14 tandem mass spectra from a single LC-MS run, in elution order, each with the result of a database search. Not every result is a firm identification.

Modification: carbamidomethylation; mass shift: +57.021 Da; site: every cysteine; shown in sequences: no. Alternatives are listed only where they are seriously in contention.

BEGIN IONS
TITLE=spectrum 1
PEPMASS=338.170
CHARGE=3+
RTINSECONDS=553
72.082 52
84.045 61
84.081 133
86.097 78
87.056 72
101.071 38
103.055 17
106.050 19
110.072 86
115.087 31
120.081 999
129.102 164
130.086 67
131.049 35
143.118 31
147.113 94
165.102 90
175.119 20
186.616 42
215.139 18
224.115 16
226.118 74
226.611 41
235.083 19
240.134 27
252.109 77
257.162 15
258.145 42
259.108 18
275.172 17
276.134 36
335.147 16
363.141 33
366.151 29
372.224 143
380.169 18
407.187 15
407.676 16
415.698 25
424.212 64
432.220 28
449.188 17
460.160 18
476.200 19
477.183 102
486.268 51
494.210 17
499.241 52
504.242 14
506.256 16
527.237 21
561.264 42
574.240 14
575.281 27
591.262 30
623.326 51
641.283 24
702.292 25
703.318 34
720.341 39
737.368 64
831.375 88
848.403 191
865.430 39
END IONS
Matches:
* FQNHNPQK, 99%
Explained peaks:
| m/z | ion |
|---|---|
| 147.113 | y1 |
| 275.172 | y2 |
| 372.224 | y3 |
| 186.616 | y3(2+) |
| 486.268 | y4 |
| 623.326 | y5 |
| 737.368 | y6 |
| 865.430 | y7 |
| 276.134 | b2 |
| 527.237 | b4 |
| 641.283 | b5 |
| 129.102 | y1-H2O |
| 130.086 | y1-NH3 |
| 257.162 | y2-H2O |
| 258.145 | y2-NH3 |
| 720.341 | y6-NH3 |
| 848.403 | y7-NH3 |
| 259.108 | b2-NH3 |
| 499.241 | a4 |
| 224.115 | internal NH-CO |
| 226.118 | internal PQ |
| 252.109 | internal NH |
| 366.151 | internal NHN |
| 380.169 | internal QNH |
| 494.210 | internal QNHN |
| 84.045 | immonium Q-NH3 |
| 84.081 | immonium K-NH3 |
| 87.056 | immonium N |
| 101.071 | immonium Q |
| 110.072 | immonium H |
| 120.081 | immonium F |

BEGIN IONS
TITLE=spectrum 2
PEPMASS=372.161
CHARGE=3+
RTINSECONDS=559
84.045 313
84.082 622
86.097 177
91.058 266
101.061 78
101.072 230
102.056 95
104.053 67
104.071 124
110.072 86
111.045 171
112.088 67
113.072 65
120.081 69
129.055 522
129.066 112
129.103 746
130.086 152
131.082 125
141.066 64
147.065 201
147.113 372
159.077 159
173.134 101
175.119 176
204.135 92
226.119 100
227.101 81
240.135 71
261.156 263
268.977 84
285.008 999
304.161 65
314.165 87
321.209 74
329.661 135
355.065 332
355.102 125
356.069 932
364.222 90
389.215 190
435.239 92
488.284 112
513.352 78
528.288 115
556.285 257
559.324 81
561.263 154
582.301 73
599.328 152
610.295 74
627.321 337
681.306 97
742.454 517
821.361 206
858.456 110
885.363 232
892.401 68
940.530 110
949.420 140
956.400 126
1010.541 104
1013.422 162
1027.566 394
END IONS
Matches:
* TGAGM(+15.99)MDCKK, 85%
* TGAGMM(+15.99)DCKK, 5%
The fragments leave the site open.
Explained peaks (top candidate):
| m/z | ion |
|---|---|
| 147.113 | y1 |
| 435.239 | y3 |
| 681.306 | y5 |
| 885.363 | y7 |
| 956.400 | y8 |
| 1013.422 | y9 |
| 159.077 | b2 |
| 129.103 | y1-H2O |
| 130.086 | y1-NH3 |
| 821.361 | y7-CH4SO |
| 892.401 | y8-CH4SO |
| 949.420 | y9-CH4SO |
| 141.066 | b2-H2O |
| 131.082 | a2 |
| 84.082 | immonium K-NH3 |
| 104.053 | immonium M |

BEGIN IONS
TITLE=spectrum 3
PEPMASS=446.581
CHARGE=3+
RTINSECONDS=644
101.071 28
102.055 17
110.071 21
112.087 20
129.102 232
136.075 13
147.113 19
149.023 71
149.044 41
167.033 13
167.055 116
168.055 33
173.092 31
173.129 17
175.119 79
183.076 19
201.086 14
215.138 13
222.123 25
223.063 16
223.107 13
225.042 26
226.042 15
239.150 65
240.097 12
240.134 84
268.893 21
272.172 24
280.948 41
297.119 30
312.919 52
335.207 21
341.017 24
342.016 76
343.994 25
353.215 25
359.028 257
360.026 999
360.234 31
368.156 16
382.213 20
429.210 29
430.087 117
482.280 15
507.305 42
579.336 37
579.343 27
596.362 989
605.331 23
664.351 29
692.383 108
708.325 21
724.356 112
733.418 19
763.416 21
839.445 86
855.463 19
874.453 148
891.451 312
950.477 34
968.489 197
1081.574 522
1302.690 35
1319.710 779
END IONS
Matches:
* QKLEQDPARPR, 99%
Explained peaks:
| m/z | ion |
|---|---|
| 175.119 | y1 |
| 272.172 | y2 |
| 596.362 | y5 |
| 839.445 | y7 |
| 968.489 | y8 |
| 1081.574 | y9 |
| 482.280 | y4-NH3 |
| 579.336 | y5-NH3 |
| 950.477 | y8-H2O |
| 239.150 | b2-H2O |
| 240.134 | b2-NH3 |
| 353.215 | b3-NH3 |
| 724.356 | b6-H2O |
| 101.071 | a1 |
| 102.055 | immonium E |
| 112.087 | immonium R-NH3 |

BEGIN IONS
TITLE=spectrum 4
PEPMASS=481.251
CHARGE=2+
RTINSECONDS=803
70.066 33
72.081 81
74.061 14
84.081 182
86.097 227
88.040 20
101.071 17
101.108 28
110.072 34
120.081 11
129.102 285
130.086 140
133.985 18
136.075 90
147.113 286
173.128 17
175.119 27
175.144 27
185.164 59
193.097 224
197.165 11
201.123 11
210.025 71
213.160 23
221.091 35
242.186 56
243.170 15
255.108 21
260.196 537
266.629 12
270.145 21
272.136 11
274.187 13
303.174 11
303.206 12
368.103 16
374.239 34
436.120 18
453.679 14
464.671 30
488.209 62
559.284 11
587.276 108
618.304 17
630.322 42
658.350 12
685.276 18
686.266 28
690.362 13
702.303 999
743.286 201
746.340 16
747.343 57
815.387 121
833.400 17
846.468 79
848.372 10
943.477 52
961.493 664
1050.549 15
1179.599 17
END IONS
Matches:
* DRSEVDLK, 99%
Explained peaks:
| m/z | ion |
|---|---|
| 147.113 | y1 |
| 260.196 | y2 |
| 690.362 | y6 |
| 846.468 | y7 |
| 272.136 | b2 |
| 488.209 | b4 |
| 587.276 | b5 |
| 702.303 | b6 |
| 815.387 | b7 |
| 129.102 | y1-H2O |
| 130.086 | y1-NH3 |
| 242.186 | y2-H2O |
| 243.170 | y2-NH3 |
| 255.108 | b2-NH3 |
| 685.276 | b6-NH3 |
| 88.040 | a1 |
| 559.284 | a5 |
| 961.493 | precursor |
| 72.081 | immonium V |
| 84.081 | immonium K-NH3 |
| 86.097 | immonium L/I |
| 101.108 | immonium K |

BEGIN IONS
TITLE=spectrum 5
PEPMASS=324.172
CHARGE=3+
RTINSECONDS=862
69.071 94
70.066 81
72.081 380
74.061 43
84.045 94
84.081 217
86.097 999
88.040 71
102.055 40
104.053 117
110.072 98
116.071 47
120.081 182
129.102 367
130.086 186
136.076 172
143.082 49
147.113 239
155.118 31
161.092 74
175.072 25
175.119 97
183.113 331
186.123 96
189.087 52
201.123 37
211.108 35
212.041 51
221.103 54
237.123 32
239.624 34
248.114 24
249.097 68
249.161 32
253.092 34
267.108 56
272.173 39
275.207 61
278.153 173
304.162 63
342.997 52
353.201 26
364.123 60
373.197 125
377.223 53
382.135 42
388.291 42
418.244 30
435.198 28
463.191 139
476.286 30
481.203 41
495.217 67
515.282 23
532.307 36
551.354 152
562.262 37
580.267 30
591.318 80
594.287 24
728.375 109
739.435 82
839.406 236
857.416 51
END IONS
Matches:
* IEHDVVMK, 99%
Explained peaks:
| m/z | ion |
|---|---|
| 147.113 | y1 |
| 74.061 | y1(2+) |
| 278.153 | y2 |
| 377.223 | y3 |
| 476.286 | y4 |
| 591.318 | y5 |
| 728.375 | y6 |
| 857.416 | y7 |
| 495.217 | b4 |
| 248.114 | b4(2+) |
| 594.287 | b5 |
| 129.102 | y1-H2O |
| 130.086 | y1-NH3 |
| 839.406 | y7-H2O |
| 249.097 | internal EH-H2O |
| 253.092 | internal HD |
| 267.108 | internal EH |
| 364.123 | internal EHD-H2O |
| 382.135 | internal EHD |
| 481.203 | internal EHDV |
| 72.081 | immonium V |
| 84.045 | immonium E-H2O |
| 84.081 | immonium K-NH3 |
| 86.097 | immonium L/I |
| 88.040 | immonium D |
| 102.055 | immonium E |
| 104.053 | immonium M |
| 110.072 | immonium H |

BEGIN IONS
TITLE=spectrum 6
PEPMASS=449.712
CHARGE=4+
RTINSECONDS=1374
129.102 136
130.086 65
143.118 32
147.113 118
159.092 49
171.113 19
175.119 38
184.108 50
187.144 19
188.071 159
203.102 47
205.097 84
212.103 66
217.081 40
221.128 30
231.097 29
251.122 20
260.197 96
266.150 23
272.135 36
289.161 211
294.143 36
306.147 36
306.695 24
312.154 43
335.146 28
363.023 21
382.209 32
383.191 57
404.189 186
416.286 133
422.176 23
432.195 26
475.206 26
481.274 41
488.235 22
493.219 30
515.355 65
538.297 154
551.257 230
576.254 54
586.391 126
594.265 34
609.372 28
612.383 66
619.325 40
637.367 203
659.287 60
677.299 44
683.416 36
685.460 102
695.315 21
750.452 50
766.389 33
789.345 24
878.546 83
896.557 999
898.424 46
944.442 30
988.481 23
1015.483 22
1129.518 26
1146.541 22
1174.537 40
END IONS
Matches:
* TEKEWDKADAAFDNR, 99%
Explained peaks:
| m/z | ion |
|---|---|
| 175.119 | y1 |
| 289.161 | y2 |
| 404.189 | y3 |
| 551.257 | y4 |
| 231.097 | b2 |
| 488.235 | b4 |
| 789.345 | b6 |
| 988.481 | b8 |
| 1174.537 | b10 |
| 272.135 | y2-NH3 |
| 203.102 | a2 |
| 1146.541 | a10 |
| 159.092 | immonium W |

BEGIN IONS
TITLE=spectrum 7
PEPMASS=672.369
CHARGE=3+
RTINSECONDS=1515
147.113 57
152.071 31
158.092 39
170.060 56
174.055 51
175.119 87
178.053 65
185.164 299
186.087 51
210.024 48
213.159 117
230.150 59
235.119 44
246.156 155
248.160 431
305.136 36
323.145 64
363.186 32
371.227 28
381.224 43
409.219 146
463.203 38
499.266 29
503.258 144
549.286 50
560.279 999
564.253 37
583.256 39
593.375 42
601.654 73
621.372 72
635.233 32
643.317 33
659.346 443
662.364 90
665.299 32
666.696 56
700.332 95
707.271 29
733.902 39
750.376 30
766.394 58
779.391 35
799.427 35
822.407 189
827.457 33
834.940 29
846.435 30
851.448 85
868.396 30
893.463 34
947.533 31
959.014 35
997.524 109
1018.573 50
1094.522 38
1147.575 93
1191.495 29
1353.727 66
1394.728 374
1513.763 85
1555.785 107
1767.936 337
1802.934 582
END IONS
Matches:
* VITGLHPTQAPTHLSVDTK, 50%
* VITGLHPTQAPTHISVDTK, 50%
I/L variants: identical fragment masses.
Explained peaks (top candidate):
| m/z | ion |
|---|---|
| 147.113 | y1 |
| 248.160 | y2 |
| 363.186 | y3 |
| 549.286 | y5 |
| 662.364 | y6 |
| 799.427 | y7 |
| 997.524 | y9 |
| 499.266 | y9(2+) |
| 1394.728 | y13 |
| 766.394 | y14(2+) |
| 851.448 | y16(2+) |
| 1802.934 | y17 |
| 601.654 | y17(3+) |
| 213.159 | b2 |
| 371.227 | b4 |
| 621.372 | b6 |
| 947.533 | b9 |
| 1018.573 | b10 |
| 1353.727 | b13 |
| 733.902 | b14(2+) |
| 1767.936 | b17 |
| 230.150 | y2-H2O |
| 1513.763 | y14-H2O |
| 893.463 | y17-NH3(2+) |
| 185.164 | a2 |
| 593.375 | a6 |
| 666.696 | precursor-NH3(3+) |
| 235.119 | internal HP |
| 409.219 | internal TGLH |

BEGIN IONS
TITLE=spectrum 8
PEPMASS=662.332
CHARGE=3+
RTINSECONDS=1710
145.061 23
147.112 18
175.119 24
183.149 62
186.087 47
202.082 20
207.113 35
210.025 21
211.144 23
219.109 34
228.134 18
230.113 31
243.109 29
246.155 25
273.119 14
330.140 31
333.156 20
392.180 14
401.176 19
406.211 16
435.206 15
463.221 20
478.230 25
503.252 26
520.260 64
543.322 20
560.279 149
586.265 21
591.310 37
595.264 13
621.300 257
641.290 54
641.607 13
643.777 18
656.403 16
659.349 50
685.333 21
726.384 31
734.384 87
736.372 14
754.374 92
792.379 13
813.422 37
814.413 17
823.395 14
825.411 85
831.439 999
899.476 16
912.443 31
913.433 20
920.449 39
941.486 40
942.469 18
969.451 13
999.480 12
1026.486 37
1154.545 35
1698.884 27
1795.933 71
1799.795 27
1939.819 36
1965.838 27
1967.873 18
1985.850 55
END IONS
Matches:
* AYKDYLASGGQPITNCVK, 99%
Explained peaks:
| m/z | ion |
|---|---|
| 147.112 | y1 |
| 406.211 | y3 |
| 621.300 | y5 |
| 734.384 | y6 |
| 831.439 | y7 |
| 478.230 | b4 |
| 641.290 | b5 |
| 754.374 | b6 |
| 825.411 | b7 |
| 912.443 | b8 |
| 1026.486 | b10 |
| 1154.545 | b11 |
| 813.422 | y7-H2O |
| 814.413 | y7-NH3 |
| 941.486 | y8-H2O |
| 942.469 | y8-NH3 |
| 999.480 | y9-NH3 |
| 207.113 | a2 |
| 726.384 | a6 |
| 145.061 | internal SG |
| 183.149 | internal PI-CO |
| 186.087 | internal GQ |
| 202.082 | internal SGG |
| 211.144 | internal PI |
| 243.109 | internal GGQ |
| 273.119 | internal ASGG |
| 330.140 | internal SGGQ |
| 392.180 | internal DYL |
| 586.265 | internal PITNC |
| 685.333 | internal PITNCV |

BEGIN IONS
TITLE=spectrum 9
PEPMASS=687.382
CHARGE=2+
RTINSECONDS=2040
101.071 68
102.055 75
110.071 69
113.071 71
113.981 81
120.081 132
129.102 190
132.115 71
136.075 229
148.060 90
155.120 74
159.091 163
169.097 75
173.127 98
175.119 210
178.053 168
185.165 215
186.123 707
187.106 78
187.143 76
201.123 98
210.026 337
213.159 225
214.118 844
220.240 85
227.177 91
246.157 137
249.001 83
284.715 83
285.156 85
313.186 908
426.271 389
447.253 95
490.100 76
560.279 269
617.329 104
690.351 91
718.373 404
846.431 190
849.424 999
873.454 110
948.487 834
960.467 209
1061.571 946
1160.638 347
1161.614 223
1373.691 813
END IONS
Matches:
* NVVLVMTTNAGVR, 99%
Explained peaks:
| m/z | ion |
|---|---|
| 175.119 | y1 |
| 617.329 | y6 |
| 718.373 | y7 |
| 849.424 | y8 |
| 948.487 | y9 |
| 1061.571 | y10 |
| 1160.638 | y11 |
| 214.118 | b2 |
| 313.186 | b3 |
| 426.271 | b4 |
| 186.123 | a2 |
| 185.165 | internal VL-CO |
| 213.159 | internal VL |

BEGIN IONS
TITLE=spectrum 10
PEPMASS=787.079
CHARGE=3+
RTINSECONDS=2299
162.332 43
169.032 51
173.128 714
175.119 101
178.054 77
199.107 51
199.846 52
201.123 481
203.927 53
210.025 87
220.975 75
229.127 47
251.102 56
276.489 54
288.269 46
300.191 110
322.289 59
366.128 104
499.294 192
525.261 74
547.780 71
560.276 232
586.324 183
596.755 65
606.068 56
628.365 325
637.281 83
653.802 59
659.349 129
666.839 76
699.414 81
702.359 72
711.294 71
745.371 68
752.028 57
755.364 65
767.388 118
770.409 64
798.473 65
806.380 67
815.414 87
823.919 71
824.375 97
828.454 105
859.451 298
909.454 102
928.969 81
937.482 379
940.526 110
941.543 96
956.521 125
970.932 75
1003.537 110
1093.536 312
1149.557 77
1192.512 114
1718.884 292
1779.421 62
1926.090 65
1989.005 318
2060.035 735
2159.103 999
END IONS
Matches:
* TVVADGVGQGYKEVQEISPNLR, 99%
Explained peaks:
| m/z | ion |
|---|---|
| 175.119 | y1 |
| 499.294 | y4 |
| 586.324 | y5 |
| 699.414 | y6 |
| 828.454 | y7 |
| 956.521 | y8 |
| 859.451 | y15(2+) |
| 937.482 | y17(2+) |
| 1989.005 | y18 |
| 2060.035 | y19 |
| 2159.103 | y20 |
| 201.123 | b2 |
| 300.191 | b3 |
| 702.359 | b14(2+) |
| 928.969 | y17-NH3(2+) |
| 525.261 | b6-H2O |
| 173.128 | a2 |

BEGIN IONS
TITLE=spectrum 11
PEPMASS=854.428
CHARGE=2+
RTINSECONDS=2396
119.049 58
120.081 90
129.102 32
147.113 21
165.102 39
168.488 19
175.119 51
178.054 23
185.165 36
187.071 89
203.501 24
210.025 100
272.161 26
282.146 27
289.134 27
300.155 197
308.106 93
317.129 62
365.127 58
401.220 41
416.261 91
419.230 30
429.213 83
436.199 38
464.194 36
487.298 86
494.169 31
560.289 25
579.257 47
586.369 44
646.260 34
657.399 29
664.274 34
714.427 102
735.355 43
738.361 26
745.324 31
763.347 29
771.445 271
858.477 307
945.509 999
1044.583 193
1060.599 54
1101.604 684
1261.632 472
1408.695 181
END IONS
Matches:
* EGIFCGVSSGGAVAGALR, 99%
Explained peaks:
| m/z | ion |
|---|---|
| 175.119 | y1 |
| 416.261 | y4 |
| 487.298 | y5 |
| 586.369 | y6 |
| 657.399 | y7 |
| 714.427 | y8 |
| 771.445 | y9 |
| 858.477 | y10 |
| 945.509 | y11 |
| 1044.583 | y12 |
| 1101.604 | y13 |
| 1261.632 | y14 |
| 1408.695 | y15 |
| 187.071 | b2 |
| 300.155 | b3 |
| 664.274 | b6 |
| 763.347 | b7 |
| 282.146 | b3-H2O |
| 429.213 | b4-H2O |
| 646.260 | b6-H2O |
| 745.324 | b7-H2O |
| 272.161 | a3 |
| 308.106 | internal FC |
| 317.129 | internal CGV |
| 365.127 | internal FCG |
| 464.194 | internal FCGV |
| 120.081 | immonium F |

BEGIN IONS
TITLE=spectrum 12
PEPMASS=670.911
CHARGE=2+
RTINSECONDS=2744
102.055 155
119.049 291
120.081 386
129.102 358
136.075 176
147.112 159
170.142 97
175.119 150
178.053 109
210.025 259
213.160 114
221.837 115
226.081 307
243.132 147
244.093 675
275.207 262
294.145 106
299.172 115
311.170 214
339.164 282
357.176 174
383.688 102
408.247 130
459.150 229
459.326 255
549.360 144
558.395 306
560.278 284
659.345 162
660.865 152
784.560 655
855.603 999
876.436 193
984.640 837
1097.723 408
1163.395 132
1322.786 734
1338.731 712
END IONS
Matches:
* ENLEALLVALKK, 99%
Explained peaks:
| m/z | ion |
|---|---|
| 147.112 | y1 |
| 275.207 | y2 |
| 459.326 | y4 |
| 558.395 | y5 |
| 784.560 | y7 |
| 855.603 | y8 |
| 984.640 | y9 |
| 1097.723 | y10 |
| 549.360 | y10(2+) |
| 244.093 | b2 |
| 357.176 | b3 |
| 129.102 | y1-H2O |
| 226.081 | b2-H2O |
| 339.164 | b3-H2O |
| 102.055 | a1 |
| 213.160 | internal LV |
| 243.132 | internal LE |

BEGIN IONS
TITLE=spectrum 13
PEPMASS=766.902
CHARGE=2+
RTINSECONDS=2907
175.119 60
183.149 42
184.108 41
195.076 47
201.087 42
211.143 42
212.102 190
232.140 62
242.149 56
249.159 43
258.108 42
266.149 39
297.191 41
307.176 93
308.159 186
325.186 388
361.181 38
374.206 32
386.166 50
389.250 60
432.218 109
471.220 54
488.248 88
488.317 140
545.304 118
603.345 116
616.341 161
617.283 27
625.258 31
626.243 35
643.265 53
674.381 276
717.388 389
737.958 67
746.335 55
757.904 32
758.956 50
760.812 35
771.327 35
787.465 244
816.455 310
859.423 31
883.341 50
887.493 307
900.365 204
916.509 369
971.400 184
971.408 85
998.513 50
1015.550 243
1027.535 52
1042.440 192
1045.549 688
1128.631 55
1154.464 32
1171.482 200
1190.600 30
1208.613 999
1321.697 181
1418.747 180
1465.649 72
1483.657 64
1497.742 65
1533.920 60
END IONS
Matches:
* NPLYEEIADVTIR, 99%
Explained peaks:
| m/z | ion |
|---|---|
| 175.119 | y1 |
| 389.250 | y3 |
| 488.317 | y4 |
| 603.345 | y5 |
| 674.381 | y6 |
| 787.465 | y7 |
| 916.509 | y8 |
| 1045.549 | y9 |
| 1208.613 | y10 |
| 1321.697 | y11 |
| 1418.747 | y12 |
| 212.102 | b2 |
| 325.186 | b3 |
| 488.248 | b4 |
| 746.335 | b6 |
| 859.423 | b7 |
| 1027.535 | y9-H2O |
| 1190.600 | y10-H2O |
| 195.076 | b2-NH3 |
| 307.176 | b3-H2O |
| 308.159 | b3-NH3 |
| 471.220 | b4-NH3 |
| 184.108 | a2 |
| 297.191 | a3 |
| 183.149 | internal PL-CO |
| 211.143 | internal PL |
| 374.206 | internal PLY |

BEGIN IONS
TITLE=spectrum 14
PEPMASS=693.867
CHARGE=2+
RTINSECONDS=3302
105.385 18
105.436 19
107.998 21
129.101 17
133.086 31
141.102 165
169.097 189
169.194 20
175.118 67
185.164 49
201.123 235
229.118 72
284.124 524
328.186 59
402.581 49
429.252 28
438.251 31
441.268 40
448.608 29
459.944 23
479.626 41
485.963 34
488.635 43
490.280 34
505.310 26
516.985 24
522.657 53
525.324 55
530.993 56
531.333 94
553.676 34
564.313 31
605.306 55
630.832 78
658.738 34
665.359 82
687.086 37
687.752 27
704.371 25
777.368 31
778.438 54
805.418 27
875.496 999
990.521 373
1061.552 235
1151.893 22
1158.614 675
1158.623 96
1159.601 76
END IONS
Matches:
* DLPADPLTLFER, 99%
Explained peaks:
| m/z | ion |
|---|---|
| 175.118 | y1 |
| 564.313 | y4 |
| 665.359 | y5 |
| 778.438 | y6 |
| 875.496 | y7 |
| 438.251 | y7(2+) |
| 990.521 | y8 |
| 1061.552 | y9 |
| 1158.614 | y10 |
| 229.118 | b2 |
| 201.123 | a2 |
| 141.102 | internal PA-CO |
| 169.097 | internal PA |
| 284.124 | internal PAD |

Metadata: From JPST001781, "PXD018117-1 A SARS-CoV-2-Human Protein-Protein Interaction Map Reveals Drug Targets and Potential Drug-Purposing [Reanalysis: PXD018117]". Tagged SARS-CoV-2 proteins expressed in human cells, affinity purified with interacting host proteins, digested and analysed by LC-MS/MS on a Q Exactive Plus; results processed with MaxQuant. The sample was digested using trypsin. Mass spectrometer: Q Exactive Plus.